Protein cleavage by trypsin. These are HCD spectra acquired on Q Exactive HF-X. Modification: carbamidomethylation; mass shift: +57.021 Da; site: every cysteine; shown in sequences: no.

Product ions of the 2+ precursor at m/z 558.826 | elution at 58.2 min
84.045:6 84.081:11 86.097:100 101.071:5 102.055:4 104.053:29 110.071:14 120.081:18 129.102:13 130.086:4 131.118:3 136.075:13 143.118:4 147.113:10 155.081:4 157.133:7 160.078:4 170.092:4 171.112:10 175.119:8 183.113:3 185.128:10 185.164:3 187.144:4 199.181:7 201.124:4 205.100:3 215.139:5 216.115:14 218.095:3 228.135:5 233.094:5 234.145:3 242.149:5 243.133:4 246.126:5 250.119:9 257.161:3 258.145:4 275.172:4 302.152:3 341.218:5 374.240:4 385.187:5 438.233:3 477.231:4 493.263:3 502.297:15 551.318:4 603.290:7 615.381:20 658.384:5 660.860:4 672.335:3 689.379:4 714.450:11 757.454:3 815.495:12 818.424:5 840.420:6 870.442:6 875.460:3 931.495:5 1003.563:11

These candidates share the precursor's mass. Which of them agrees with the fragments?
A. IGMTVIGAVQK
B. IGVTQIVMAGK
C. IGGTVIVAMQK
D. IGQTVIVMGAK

A. Counting the matched b and y ions gives 10 for A, 4 for B, 5 for C and 4 for D.

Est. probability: 99%
Fragment annotation:
ion	m/z
imm. L/I	86.10
imm. M	104.05
y6	615.38
y5	502.30
y1-H2O	129.10
y8	815.50
imm. K-NH3	84.08
y7	714.45
y10	1003.56
y1	147.11
b2	171.11
imm. Q-NH3	84.05
int MT	233.09
int VQ	228.14
int VIGA	341.22
imm. Q	101.07
int IGA	242.15
b4-H2O	385.19
y2-NH3	258.15
a2	143.12
y2	275.17
y3	374.24
int TV	201.12
y1-NH3	130.09
int TV-H2O	183.11
b3	302.15
int MT-CO	205.10
y2-H2O	257.16